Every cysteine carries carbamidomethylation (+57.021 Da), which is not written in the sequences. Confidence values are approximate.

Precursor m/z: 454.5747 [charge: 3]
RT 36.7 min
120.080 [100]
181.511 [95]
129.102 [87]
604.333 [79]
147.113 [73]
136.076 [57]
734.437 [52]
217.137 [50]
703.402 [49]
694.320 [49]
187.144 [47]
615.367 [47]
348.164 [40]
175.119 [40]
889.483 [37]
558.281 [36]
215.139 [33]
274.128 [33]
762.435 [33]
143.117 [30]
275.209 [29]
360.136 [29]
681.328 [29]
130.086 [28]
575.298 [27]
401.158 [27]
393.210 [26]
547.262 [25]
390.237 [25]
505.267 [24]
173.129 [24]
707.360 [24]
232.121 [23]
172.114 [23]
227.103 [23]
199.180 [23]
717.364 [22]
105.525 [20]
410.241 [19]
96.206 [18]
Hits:
1. ACQLSVVVDDKK (confidence 0.99)
Modifications: only the fixed ones; Theoretical neutral mass: 1360.7021 Da; Mass error: +0.2 ppm; Intensity explained: 27%; Bonds covered: 7 of 11; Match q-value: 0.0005
What each peak is: y1-H2O (129.10), y1-NH3 (130.09), y1 (147.11), y2 (275.21), b3 (360.14), y3 (390.24), y4 (505.27), y5 (604.33), y6 (703.40)

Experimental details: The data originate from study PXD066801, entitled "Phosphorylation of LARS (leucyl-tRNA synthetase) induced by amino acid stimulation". This one is from Homo sapiens. Recorded for this sample: strain: HEK293T; material: cells; genotype: overexpression of FLAG-tagged LARS; extract: anti-FLAG affinity purification, in-gel digest of LARS band. Enzyme used for proteolysis: trypsin. Run on Orbitrap Eclipse.